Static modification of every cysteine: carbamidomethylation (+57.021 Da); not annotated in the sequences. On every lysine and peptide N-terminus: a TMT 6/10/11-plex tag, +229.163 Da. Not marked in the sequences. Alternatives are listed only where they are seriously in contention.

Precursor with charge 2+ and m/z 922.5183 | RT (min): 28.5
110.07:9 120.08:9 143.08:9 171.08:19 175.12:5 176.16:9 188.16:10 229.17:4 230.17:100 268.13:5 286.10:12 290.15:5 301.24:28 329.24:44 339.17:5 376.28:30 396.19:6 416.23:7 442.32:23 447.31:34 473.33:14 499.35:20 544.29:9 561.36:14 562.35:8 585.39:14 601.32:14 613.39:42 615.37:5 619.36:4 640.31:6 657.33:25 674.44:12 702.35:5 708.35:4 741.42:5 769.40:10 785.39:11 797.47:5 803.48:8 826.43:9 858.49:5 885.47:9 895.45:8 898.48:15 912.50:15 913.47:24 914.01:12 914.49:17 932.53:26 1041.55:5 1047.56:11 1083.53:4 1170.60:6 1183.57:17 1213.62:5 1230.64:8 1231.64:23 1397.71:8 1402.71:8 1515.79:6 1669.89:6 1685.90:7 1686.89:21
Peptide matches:
1) VLGNPSN[Deamidated]EELNAK 99%
Calculated mass: 1843.0093 Da
Mass error: +6.9 ppm
Intensity explained: 56%
Bonds covered: 11 of 12
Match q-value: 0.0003
From protein: Myosin light chain 1/3, skeletal muscle isoform (MYL1, P05976)
Residues: 94-106
Taxon: Homo sapiens
Annotated peaks:
230.17  tag ion
301.24  a1+
329.24  b1+
376.28  y1+
442.32  b2+
447.31  y2+
499.35  b3+
561.36  y3+
585.39  a4+
613.39  b4+
674.44  y4+
797.47  b6+
803.48  y5+
912.50  b7+
914.01  prec-NH3++
932.53  y6+
1041.55  b8+
1047.56  y7+
1213.62  y9-H2O+
1231.64  y9+
1397.71  b11+
1402.71  y11+
1515.79  y12+

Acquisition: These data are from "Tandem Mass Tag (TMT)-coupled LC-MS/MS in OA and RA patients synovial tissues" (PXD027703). Sample: Homo sapiens. Protease for the digest: trypsin. Recorded with HCD fragmentation (instrument: Q Exactive).